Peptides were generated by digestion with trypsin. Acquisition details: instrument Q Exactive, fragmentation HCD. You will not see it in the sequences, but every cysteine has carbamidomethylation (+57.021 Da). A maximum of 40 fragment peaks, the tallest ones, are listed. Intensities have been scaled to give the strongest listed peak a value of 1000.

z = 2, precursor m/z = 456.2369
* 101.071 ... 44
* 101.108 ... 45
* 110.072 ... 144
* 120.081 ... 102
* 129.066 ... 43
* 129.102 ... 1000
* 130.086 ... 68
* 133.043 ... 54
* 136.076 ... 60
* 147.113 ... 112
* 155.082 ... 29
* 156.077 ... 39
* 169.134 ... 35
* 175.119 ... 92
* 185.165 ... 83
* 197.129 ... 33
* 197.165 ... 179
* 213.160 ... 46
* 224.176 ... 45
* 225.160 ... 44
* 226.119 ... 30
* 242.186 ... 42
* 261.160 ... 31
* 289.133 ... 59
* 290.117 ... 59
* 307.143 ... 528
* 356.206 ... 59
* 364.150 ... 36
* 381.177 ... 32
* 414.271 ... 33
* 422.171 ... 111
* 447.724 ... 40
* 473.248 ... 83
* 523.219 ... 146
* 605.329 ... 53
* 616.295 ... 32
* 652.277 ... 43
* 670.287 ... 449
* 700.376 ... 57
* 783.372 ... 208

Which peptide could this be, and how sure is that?
KIFTDCK
P(correct): 0.99

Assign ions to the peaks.
101.11: a1+; 120.08: immonium F; 129.10: y1-H2O+; 130.09: y1-NH3+; 133.04: immonium C(cam); 147.11: y1+; 224.18: b2-H2O+; 225.16: b2-NH3+; 242.19: b2+; 261.16: internal-IF; 289.13: y2-H2O+; 290.12: y2-NH3+; 307.14: y2+; 364.15: internal-FTD; 422.17: y3+; 447.72: prec-NH3++; 523.22: y4+; 605.33: b5+; 652.28: y5-H2O+; 670.29: y5+; 783.37: y6+

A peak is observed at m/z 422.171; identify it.
The peak at m/z 422.171 is y3+: the last 3 residues (DCK), charge 1+.

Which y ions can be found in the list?
y1, y2, y3, y4, y5 and y6.

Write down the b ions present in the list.
b2 and b5.